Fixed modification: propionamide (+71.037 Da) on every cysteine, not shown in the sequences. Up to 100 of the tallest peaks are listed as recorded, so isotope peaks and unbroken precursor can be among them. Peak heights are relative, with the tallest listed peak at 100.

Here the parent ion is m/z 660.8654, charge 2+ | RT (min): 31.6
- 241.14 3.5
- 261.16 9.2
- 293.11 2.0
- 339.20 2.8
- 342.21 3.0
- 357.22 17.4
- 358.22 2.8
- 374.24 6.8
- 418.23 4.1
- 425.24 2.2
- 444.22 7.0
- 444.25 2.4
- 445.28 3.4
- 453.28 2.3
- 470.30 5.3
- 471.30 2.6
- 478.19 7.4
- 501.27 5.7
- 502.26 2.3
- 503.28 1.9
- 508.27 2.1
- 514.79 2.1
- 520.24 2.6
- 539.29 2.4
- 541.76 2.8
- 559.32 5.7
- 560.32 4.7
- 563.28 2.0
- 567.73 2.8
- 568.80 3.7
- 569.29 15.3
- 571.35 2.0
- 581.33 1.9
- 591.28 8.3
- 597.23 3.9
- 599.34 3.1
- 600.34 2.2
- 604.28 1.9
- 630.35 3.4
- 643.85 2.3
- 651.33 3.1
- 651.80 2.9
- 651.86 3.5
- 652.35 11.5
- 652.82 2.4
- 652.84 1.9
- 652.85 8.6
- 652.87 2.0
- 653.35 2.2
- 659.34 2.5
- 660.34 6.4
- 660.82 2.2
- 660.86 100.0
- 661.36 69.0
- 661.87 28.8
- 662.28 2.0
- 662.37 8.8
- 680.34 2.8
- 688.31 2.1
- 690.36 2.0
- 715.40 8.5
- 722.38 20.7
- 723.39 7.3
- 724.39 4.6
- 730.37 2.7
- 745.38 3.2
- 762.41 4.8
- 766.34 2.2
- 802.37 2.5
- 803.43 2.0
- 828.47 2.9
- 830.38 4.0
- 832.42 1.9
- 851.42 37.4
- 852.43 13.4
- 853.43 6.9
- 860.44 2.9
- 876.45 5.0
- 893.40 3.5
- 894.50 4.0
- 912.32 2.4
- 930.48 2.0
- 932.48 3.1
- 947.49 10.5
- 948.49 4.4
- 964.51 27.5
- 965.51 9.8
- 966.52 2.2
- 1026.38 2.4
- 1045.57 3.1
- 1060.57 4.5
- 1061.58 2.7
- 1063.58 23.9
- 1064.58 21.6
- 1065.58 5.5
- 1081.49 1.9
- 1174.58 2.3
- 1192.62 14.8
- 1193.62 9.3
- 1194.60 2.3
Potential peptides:
1. KEVLEYNAIGGK - very strong, 99%
Chemical formula: C59H97N15O19; Precursor error: +5.8 ppm; Share of listed intensity explained: 76%; Backbone bonds with an ion: 9 of 11; Organism: Homo sapiens; Measured neutral mass: 1319.716 Da; Termini: one end was not made by the enzyme
Fragment ions: 261.16 is y3; 374.24 is y4; 445.28 is y5; 559.32 is y6; 722.38 is y7; 851.42 is y8; 964.51 is y9; 1063.58 is y10; 1192.62 is y11; 357.22 is b3; 470.30 is b4; 599.34 is b5; 762.41 is b6; 876.45 is b7; 947.49 is b8; 1060.57 is b9; 1045.57 is y10-H2O; 339.20 is b3-H2O; 453.28 is b4-NH3; 581.33 is b5-H2O; 745.38 is b6-NH3; 571.35 is a5; 651.86 is precursor-H2O 2+; 652.35 is precursor-NH3 2+; 660.86 is precursor 2+; 293.11 is int. EY; 478.19 is int. EYNA; 520.24 is int. LEYN; 358.22 is b3 M+1; 471.30 is b4 M+1; 600.34 is b5 M+1; 652.85 is precursor-NH3 2+ M+1; 653.35 is precursor-NH3 2+ M+2; 661.36 is precursor 2+ M+1; 661.87 is precursor 2+ M+2; 662.37 is precursor 2+ M+3; 723.39 is y7 M+1; 724.39 is y7 M+2; 852.43 is y8 M+1; 853.43 is y8 M+2; 948.49 is b8 M+1; 965.51 is y9 M+1; 1061.58 is b9 M+1; 1064.58 is y10 M+1; 1065.58 is y10 M+2; 1193.62 is y11 M+1

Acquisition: Sampled organism(s): Homo sapiens. Experimental condition: material: cerebral cortex; clinical group: Alzheimer disease; extract: sarkosyl-insoluble fraction. The proteins had been digested by trypsin. These spectra were measured on timsTOF Pro.